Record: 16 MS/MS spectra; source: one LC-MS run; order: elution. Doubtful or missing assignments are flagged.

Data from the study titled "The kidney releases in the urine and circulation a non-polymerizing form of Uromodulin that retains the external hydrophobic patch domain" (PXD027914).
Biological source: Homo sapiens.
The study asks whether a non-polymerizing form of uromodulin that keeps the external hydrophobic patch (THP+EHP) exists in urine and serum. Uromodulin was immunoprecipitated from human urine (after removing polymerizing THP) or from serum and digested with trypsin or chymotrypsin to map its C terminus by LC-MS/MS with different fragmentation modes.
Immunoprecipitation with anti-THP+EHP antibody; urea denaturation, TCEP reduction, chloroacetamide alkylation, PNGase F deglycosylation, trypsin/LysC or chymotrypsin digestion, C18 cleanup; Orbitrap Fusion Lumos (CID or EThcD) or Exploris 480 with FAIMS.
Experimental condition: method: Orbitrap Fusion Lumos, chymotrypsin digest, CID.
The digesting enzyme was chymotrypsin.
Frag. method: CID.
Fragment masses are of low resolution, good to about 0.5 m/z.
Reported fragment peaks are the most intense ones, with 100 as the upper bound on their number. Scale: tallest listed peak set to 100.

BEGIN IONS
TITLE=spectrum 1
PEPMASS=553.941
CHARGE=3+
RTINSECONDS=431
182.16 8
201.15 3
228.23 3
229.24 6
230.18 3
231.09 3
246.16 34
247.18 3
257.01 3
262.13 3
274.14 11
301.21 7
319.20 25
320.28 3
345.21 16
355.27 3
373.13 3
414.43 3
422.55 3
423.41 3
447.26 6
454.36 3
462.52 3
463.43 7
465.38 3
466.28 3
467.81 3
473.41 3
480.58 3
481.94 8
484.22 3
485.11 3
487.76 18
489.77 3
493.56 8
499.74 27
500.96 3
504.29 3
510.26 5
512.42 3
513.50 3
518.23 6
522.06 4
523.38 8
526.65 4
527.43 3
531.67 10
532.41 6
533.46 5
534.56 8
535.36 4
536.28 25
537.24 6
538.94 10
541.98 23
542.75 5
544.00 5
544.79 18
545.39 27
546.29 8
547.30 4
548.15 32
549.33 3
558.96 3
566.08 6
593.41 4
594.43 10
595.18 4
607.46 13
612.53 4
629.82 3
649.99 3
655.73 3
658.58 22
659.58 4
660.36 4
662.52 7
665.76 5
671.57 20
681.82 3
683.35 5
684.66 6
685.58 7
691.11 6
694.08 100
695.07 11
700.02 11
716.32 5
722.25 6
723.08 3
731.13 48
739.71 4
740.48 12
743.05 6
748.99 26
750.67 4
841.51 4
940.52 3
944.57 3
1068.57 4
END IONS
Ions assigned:
182.16  y1
319.20  y2
447.26  y3
683.35  y5
944.57  y7
658.58  y11²⁺
694.08  y12²⁺
274.14  b2
345.21  b3
716.32  b7
607.46  b11²⁺
671.57  b12²⁺
731.13  b13-H2O²⁺
246.16  a2
548.15  parent-H2O³⁺
Best candidate: C[+57.0215]LAGKSVTC[+57.0215]HVKHY
Reliability: confident, 99%

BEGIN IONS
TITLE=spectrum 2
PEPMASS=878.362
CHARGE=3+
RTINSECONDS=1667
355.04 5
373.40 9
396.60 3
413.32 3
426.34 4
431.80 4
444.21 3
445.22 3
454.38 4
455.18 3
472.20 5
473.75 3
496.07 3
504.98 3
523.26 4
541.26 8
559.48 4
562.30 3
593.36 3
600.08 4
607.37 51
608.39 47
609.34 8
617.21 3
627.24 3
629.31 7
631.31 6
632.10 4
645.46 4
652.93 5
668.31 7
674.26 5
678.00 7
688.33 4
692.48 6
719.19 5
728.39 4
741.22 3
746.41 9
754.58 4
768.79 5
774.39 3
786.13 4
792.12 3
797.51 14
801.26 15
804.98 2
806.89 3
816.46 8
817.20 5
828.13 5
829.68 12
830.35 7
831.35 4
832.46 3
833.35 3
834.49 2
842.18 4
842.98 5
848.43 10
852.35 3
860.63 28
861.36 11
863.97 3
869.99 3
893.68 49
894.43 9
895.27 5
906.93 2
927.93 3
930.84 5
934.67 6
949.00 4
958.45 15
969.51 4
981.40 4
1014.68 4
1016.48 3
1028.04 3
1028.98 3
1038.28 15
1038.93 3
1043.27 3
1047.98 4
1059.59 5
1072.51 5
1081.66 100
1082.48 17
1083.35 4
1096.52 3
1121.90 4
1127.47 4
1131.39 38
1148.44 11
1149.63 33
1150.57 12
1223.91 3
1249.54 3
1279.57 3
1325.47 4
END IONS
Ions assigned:
801.26  y15²⁺
893.68  y17²⁺
1038.28  y19²⁺
1081.66  y20²⁺
1131.39  y21²⁺
797.51  y22³⁺
472.20  b5
719.19  b7
848.43  b8
829.68  y24-H2O³⁺ or y24-NH3³⁺
Best candidate: EGGEVSC[+57.0215]EPSSC[+57.0215]GPHETC[+57.0215]RPSGGSL
Reliability: confident, 99%

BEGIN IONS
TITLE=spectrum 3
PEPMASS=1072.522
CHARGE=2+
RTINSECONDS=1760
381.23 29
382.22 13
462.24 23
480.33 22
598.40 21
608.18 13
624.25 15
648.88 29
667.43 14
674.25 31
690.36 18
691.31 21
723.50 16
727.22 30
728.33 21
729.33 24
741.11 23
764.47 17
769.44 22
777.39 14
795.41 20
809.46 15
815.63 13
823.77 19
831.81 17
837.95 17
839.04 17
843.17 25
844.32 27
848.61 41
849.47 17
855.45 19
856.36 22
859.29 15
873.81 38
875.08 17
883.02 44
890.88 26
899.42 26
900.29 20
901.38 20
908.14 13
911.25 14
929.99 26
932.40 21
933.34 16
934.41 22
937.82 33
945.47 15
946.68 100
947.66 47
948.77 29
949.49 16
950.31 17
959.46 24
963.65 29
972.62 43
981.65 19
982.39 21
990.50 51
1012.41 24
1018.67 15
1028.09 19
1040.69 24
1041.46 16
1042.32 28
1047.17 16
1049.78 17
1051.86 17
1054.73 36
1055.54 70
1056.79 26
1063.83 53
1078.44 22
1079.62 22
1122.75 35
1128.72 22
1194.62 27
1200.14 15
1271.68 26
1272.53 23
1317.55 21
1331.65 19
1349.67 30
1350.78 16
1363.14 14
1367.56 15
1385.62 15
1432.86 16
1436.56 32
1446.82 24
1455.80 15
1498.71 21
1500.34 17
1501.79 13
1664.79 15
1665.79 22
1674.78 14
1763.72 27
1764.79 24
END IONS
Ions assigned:
381.23  y3
480.33  y4
690.36  y6
777.39  y7
1194.62  y11
1331.65  y12
1432.86  y13
950.31  b8
1078.44  b9
1367.56  b12
1664.79  b15
1763.72  b16
946.68  b17²⁺
462.24  y4-H2O
795.41  b7-H2O
932.40  b8-H2O
1436.56  b13-H2O
1063.83  parent-H2O²⁺
933.34  b8-H2O 13C
1764.79  b16 13C
Best candidate: SYTC[+57.0215]EATHKTSTSPIVKSF
Reliability: confident, 99%

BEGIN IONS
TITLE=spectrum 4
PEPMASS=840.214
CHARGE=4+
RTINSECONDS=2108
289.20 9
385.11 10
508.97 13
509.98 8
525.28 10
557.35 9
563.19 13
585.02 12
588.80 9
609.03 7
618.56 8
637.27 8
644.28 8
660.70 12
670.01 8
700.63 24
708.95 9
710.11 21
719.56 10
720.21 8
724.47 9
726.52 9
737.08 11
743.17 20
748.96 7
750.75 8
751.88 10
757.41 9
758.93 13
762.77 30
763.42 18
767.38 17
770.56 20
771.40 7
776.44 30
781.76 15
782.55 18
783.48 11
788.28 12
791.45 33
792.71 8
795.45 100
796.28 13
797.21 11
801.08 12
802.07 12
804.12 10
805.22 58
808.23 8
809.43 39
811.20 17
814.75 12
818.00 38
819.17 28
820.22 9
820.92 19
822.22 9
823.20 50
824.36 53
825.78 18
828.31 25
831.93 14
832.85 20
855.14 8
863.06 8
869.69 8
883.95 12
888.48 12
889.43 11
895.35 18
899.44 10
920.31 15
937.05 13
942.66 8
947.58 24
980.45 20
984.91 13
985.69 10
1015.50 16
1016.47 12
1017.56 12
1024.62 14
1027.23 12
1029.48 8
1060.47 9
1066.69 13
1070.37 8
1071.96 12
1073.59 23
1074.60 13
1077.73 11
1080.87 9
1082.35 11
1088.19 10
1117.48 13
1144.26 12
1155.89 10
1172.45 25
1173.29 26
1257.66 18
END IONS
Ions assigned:
791.45  y6
888.48  y7
1073.59  y9
289.20  b2
1015.50  b9
762.77  b21³⁺
824.36  b23³⁺
1074.60  y9 13C
Best candidate: KC[+57.0215]KVSNKGLPSSIEKTISKAKGQPREPQVY
Reliability: confident, 99%

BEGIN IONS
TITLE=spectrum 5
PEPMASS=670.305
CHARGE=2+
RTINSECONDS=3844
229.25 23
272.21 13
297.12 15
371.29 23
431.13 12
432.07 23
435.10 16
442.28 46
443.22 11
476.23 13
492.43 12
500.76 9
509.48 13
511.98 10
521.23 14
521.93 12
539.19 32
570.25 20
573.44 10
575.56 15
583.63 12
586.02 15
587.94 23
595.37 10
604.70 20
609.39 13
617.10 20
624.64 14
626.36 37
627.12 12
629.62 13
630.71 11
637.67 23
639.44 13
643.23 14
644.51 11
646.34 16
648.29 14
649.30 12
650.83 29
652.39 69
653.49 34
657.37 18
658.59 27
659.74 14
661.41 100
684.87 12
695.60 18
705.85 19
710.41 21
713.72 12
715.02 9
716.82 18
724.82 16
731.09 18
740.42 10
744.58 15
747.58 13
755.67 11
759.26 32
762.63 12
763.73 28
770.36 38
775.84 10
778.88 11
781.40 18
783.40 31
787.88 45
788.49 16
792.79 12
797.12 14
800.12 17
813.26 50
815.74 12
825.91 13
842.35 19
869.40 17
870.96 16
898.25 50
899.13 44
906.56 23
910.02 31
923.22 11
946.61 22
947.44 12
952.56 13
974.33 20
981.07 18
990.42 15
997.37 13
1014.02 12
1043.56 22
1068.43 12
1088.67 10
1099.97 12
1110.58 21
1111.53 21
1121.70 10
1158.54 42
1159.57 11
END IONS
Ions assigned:
297.12  y2
770.36  y7
898.25  y8
1068.43  y10
272.21  b3
442.28  b5
570.25  b6
1043.56  b11
1158.54  b12
710.41  b8-H2O
661.41  parent-H2O²⁺
443.22  b5 13C
1159.57  b12 13C
Best candidate: GITGLQTGDEADY
Reliability: possible, 60%

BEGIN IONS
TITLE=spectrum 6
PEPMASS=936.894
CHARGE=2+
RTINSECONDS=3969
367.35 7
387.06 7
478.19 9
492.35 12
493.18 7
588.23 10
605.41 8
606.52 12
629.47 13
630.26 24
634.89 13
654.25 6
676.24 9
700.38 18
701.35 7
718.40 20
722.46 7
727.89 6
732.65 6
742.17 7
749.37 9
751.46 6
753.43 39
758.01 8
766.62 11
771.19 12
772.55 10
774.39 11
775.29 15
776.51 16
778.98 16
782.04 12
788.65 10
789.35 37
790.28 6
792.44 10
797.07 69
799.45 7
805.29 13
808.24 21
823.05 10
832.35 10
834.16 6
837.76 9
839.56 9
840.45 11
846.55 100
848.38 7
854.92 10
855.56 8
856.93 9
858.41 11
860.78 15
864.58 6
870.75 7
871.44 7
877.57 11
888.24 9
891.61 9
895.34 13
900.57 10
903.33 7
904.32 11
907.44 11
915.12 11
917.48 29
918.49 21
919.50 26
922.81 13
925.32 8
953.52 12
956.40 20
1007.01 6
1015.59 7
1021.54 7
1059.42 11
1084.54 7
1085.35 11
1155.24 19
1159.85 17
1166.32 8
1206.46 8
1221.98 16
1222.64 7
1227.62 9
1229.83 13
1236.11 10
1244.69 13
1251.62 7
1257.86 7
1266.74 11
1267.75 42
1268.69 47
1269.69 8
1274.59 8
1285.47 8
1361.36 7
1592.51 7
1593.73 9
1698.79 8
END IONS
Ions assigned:
956.40  y7
1084.54  y8
1268.69  y10
605.41  b6
718.40  b7
789.35  b8
917.48  b9
1206.46  b11
1251.62  y10-NH3
700.38  b7-H2O
1059.42  b10-H2O
790.28  b8 13C
918.49  b9 13C
1269.69  y10 13C
Best candidate: TGTEDTLAQC[+57.0215]EQEEVY
Reliability: probable, 90%

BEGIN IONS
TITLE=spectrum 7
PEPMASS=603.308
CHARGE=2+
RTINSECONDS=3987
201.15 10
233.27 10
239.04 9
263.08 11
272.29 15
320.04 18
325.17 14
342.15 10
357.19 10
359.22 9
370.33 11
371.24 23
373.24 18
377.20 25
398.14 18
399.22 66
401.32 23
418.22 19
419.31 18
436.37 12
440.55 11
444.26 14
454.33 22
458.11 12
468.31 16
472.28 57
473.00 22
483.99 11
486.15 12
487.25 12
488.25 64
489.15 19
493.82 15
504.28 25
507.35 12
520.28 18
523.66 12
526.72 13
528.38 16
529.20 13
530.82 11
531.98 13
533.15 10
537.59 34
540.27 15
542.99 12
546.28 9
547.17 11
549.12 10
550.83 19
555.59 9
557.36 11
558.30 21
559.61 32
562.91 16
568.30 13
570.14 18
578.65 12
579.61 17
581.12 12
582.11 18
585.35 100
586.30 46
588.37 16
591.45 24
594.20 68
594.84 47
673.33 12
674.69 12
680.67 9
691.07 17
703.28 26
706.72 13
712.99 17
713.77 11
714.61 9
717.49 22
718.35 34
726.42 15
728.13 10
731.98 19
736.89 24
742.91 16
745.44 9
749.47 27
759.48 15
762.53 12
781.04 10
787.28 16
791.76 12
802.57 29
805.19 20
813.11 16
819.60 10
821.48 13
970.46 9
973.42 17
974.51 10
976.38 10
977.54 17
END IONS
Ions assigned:
233.27  y2
401.32  y4
488.25  y5
717.49  y7
342.15  b3
718.35  b6
973.42  b9
594.20  parent-H2O²⁺
974.51  b9 13C
Best candidate: EIVM[+15.9949]TQSPATL
Reliability: possible, 60%

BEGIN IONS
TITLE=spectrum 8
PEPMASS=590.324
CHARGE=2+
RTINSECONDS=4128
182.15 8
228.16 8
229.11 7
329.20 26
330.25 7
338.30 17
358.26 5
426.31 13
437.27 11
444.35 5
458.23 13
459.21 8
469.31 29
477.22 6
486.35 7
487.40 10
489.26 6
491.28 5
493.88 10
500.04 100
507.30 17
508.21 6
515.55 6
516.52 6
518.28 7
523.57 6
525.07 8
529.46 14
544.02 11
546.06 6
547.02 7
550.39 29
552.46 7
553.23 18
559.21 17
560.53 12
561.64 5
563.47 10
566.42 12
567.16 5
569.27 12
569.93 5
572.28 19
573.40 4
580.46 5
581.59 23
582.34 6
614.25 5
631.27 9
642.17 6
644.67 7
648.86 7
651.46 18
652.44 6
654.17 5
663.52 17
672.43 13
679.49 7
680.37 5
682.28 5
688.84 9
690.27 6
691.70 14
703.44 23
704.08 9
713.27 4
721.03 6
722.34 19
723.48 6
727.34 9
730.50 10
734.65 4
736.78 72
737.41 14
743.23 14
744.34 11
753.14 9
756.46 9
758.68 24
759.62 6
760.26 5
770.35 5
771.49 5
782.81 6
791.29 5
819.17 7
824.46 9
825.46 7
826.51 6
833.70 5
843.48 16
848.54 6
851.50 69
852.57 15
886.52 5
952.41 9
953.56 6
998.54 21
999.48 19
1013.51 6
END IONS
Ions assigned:
182.15  y1
329.20  y2
458.23  y3
727.34  y6
824.46  y7
952.41  y8
228.16  b2
552.46  b5
651.46  b6
722.34  b7
851.50  b8
998.54  b9
500.04  b9²⁺
338.30  b3-H2O
581.59  parent-H2O²⁺
652.44  b6 13C
723.48  b7 13C
852.57  b8 13C
953.56  y8 13C
Best candidate: NLKPVVAEFY
Reliability: confident, 99%

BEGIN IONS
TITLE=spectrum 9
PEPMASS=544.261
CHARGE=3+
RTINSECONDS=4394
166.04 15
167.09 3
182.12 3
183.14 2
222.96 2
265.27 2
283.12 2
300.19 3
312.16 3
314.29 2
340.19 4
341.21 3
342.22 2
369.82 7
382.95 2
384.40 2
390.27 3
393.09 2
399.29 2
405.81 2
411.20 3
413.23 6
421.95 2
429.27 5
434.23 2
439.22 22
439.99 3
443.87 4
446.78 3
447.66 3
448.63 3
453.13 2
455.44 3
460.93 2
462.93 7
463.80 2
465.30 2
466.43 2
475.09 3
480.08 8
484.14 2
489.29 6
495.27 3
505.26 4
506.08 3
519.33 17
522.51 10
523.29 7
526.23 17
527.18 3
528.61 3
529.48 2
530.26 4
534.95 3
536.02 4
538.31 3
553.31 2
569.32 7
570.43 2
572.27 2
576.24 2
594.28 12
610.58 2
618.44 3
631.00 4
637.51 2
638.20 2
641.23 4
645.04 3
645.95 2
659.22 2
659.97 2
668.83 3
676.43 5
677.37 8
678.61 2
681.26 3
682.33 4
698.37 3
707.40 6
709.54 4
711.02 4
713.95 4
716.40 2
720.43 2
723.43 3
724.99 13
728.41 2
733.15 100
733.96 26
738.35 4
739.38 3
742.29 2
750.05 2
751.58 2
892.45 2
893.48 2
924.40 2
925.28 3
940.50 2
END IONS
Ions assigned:
166.04  y1
594.28  y5
707.40  y6
893.48  y7
495.27  b4
738.35  b6
924.40  b7
519.33  b8²⁺
733.15  b12²⁺
340.19  b3-H2O
Best candidate: PIM[+15.9949]HQDWLNGKEF
Reliability: confident, 98%

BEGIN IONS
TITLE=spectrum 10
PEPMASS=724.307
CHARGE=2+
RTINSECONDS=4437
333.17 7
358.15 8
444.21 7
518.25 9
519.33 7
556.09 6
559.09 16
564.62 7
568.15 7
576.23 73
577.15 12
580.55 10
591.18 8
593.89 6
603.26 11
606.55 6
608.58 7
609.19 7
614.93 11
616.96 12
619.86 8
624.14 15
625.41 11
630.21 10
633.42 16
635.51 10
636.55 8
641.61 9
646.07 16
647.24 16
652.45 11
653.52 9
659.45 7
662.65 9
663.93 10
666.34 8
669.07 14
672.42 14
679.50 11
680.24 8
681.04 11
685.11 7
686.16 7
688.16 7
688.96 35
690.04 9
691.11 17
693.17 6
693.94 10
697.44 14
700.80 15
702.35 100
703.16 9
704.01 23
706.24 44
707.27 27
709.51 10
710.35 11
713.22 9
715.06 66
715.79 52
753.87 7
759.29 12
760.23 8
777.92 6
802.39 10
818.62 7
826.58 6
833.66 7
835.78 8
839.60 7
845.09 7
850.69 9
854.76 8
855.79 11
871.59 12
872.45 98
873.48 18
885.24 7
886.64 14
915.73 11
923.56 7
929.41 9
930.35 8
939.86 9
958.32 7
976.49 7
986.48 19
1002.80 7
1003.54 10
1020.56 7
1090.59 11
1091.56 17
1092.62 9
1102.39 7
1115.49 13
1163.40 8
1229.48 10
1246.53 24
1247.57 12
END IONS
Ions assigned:
872.45  y8
929.41  y9
986.48  y10
1115.49  y11
333.17  b3
576.23  b6
444.21  b4-H2O
1229.48  y12 or b12
715.06  parent-H2O²⁺
873.48  y8 13C
Best candidate: AM[+15.9949]NEGGPPTENN[+0.9840]SL
Reliability: unlikely, 35%
Other possibilities: AM[+15.9949]NEGGPPTEN[+0.9840]NSL [unlikely, 35%]; SGGPYNHAADWWS [unlikely, 5%]

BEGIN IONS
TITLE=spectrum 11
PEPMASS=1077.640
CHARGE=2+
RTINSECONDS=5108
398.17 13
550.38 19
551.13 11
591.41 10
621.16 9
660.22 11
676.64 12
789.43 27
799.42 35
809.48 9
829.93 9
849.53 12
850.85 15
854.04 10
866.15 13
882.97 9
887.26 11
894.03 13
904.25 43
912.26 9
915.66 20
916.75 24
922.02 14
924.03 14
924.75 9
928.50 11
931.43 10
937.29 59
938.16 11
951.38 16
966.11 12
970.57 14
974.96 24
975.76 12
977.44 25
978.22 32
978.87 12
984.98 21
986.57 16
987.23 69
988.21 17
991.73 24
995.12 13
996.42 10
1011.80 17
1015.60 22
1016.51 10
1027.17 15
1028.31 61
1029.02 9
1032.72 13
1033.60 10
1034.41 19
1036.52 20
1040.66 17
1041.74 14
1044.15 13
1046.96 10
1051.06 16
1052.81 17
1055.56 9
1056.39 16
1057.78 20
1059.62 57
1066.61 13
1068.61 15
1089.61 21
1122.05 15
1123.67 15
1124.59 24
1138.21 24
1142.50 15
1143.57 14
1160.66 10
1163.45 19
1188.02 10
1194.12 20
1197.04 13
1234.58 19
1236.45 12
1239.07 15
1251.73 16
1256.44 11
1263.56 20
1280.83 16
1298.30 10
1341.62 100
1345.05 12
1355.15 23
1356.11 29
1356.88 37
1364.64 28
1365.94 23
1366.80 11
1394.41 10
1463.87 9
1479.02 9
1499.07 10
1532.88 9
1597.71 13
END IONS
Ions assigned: nothing assigned
Best candidate: unknown

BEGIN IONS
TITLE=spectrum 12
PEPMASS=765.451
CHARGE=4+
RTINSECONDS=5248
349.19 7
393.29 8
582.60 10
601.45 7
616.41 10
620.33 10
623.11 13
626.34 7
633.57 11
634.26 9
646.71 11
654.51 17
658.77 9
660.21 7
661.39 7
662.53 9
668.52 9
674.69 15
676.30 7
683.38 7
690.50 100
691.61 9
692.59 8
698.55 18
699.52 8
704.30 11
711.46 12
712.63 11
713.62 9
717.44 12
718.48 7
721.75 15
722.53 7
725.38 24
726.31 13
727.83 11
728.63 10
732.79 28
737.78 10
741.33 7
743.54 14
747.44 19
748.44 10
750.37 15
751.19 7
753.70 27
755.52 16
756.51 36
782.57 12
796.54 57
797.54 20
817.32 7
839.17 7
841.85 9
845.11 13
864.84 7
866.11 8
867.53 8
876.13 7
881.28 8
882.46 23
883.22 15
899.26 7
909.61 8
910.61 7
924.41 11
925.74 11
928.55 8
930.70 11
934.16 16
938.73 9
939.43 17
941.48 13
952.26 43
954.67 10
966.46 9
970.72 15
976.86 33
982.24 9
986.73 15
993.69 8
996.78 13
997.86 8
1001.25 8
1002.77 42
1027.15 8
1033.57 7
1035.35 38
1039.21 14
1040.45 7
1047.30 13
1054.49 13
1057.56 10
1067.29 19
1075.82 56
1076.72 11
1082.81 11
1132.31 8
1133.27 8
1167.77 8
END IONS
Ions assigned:
756.51  y7
941.48  y9
782.57  y14²⁺
839.17  y15²⁺
882.46  y16²⁺
939.43  y17²⁺
996.78  y18²⁺
1047.30  y19²⁺
1075.82  y20²⁺
1132.31  y21²⁺
1167.77  y22²⁺
654.51  b6
725.38  b7
796.54  b8
909.61  b9
881.28  b17²⁺
1002.77  b19²⁺
976.86  b28³⁺
867.53  y8-NH3
726.31  b7 13C
797.54  b8 13C
Best candidate: VRVVTVAALGTN[+0.9840]ISIHKDEIGKVRVNGVL
Reliability: likely, 80%

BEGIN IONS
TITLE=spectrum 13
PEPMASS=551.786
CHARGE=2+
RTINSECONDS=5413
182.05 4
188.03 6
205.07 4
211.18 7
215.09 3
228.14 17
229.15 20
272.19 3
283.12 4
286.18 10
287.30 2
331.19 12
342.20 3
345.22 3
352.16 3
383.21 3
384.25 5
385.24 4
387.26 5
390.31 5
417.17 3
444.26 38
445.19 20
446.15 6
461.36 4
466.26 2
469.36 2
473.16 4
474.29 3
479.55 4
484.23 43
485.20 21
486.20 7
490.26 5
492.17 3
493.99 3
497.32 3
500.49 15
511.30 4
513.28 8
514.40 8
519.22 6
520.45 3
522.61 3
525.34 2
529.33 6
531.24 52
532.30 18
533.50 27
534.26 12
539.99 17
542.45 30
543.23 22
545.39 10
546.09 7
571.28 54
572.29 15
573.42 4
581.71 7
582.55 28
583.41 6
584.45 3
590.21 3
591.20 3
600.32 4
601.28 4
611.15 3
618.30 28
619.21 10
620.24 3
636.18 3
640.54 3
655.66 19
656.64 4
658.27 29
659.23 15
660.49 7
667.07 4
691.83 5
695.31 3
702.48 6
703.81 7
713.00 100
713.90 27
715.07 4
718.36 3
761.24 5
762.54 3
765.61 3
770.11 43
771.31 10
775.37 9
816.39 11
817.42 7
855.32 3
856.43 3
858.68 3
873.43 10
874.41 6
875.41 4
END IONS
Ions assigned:
229.15  y2
286.18  y3
387.26  y4
484.23  y5
571.28  y6
658.27  y7
331.19  b3
444.26  b4
531.24  b5
618.30  b6
816.39  b8
873.43  b9
211.18  y2-H2O
466.26  y5-H2O
513.28  b5-H2O
600.32  b6-H2O
542.45  parent-H2O²⁺
532.30  b5 13C
572.29  y6 13C
619.21  b6 13C
659.23  y7 13C
817.42  b8 13C
874.41  b9 13C
Best candidate: C[+57.0215]GLLSSPTGPL selected as M+1
Reliability: confident, 99%

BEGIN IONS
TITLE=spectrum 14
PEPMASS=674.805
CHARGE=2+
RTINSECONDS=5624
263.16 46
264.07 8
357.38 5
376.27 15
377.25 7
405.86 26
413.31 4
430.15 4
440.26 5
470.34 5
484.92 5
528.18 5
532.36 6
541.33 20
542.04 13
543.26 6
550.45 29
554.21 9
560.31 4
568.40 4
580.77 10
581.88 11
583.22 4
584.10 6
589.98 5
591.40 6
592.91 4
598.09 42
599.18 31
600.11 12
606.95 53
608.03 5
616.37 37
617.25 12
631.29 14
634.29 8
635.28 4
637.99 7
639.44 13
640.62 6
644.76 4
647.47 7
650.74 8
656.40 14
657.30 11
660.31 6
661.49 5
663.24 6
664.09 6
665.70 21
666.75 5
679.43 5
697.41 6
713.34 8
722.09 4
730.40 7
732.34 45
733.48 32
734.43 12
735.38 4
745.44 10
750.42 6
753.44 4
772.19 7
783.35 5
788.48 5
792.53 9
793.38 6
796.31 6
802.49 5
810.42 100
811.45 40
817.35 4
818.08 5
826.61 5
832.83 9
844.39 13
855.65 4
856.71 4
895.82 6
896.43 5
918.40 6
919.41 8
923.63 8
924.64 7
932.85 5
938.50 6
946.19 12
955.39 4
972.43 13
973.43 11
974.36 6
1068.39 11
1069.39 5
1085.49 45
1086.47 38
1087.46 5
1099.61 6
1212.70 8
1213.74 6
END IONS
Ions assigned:
263.16  y2
376.27  y3
732.34  y6
918.40  y8
430.15  b5
616.37  b7
713.34  b8
972.43  b10
1085.49  b11
955.39  b10-NH3
1068.39  b11-NH3
617.25  b7 13C
973.43  b10 13C
1069.39  b11-NH3 13C
1086.47  b11 13C
Best candidate: GGNSNGEPC[+57.0215]VLPF selected as M+1
Reliability: probable, 90%

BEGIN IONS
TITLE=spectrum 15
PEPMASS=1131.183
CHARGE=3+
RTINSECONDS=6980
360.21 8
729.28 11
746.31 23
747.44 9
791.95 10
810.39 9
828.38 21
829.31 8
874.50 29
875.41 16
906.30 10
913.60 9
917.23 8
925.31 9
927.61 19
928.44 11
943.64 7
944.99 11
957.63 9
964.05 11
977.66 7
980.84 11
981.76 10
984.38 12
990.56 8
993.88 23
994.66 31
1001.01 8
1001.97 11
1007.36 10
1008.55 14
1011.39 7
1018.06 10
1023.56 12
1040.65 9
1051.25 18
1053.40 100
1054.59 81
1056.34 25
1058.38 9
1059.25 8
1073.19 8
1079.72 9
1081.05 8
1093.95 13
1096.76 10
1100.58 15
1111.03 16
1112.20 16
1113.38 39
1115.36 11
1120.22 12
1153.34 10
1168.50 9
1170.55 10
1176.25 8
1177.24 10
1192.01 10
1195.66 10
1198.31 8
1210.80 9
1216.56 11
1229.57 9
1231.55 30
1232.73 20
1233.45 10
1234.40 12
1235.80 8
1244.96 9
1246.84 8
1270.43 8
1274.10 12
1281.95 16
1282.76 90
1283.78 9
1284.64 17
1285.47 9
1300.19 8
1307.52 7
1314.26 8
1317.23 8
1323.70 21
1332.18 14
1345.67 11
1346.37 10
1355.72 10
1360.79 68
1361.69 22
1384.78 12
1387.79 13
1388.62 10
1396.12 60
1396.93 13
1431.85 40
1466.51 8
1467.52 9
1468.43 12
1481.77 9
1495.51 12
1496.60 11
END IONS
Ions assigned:
746.31  y6
906.30  y7
1007.36  y8
1466.51  y12
1112.20  y18²⁺
1282.76  y21²⁺
1332.18  y22²⁺
1360.79  y23²⁺
1396.12  y24²⁺
1431.85  y25²⁺
828.38  b9
927.61  b10
1040.65  b11
1284.64  b13
1231.55  y10-H2O
810.39  b9-H2O
1023.56  b11-NH3
729.28  b8 or y6-NH3
747.44  y6 13C
829.31  b9 13C
928.44  b10 13C
1232.73  y10-H2O 13C
1285.47  b13 13C
1467.52  y12 13C
Best candidate: VAAC[+57.0215]QAAGVVIEDWRAQ[+0.9840]VGC[+57.0215]EITC[+57.0215]PENSHY
Reliability: probable, 85%

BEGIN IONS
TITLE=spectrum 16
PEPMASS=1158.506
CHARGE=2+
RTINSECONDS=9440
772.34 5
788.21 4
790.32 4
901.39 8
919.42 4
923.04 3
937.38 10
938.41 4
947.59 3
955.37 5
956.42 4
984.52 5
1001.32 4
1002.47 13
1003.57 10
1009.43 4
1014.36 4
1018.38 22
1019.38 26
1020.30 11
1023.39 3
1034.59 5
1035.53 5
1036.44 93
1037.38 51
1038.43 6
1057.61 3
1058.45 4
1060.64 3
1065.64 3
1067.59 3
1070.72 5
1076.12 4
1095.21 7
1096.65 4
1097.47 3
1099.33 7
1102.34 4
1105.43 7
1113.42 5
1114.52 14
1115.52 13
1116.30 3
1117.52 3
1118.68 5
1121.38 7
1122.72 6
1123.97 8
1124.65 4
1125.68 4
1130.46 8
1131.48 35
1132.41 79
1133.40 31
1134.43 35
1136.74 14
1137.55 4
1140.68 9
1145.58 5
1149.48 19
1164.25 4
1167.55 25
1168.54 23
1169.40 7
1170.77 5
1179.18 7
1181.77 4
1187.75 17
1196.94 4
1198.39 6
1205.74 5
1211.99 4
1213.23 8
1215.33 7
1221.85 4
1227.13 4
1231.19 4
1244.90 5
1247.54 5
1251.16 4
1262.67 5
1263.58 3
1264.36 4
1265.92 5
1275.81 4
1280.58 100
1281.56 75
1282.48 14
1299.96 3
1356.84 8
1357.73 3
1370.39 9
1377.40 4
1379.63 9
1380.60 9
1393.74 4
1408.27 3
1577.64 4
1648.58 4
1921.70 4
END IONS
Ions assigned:
955.37  y10
1167.55  y12
1280.58  y13
1379.63  y14
790.32  b7
937.38  b8
1036.44  b9
1149.48  b10
1262.67  y13-H2O
772.34  b7-H2O
919.42  b8-H2O
1018.38  b9-H2O
1019.38  b9-NH3
1131.48  b10-H2O
1132.41  b10-NH3
956.42  y10 13C
1020.30  b9-NH3 13C
1037.38  b9 13C
1133.40  b10-NH3 13C
1168.54  y12 13C
1281.56  y13 13C
1380.60  y14 13C
Best candidate: N[+0.9840]GNWSDDFVLPN[+0.9840]GSAASSVETF
Reliability: possible, 40%
Other possibilities: NGN[+0.9840]WSDDFVLPN[+0.9840]GSAASSVETF [unlikely, 30%]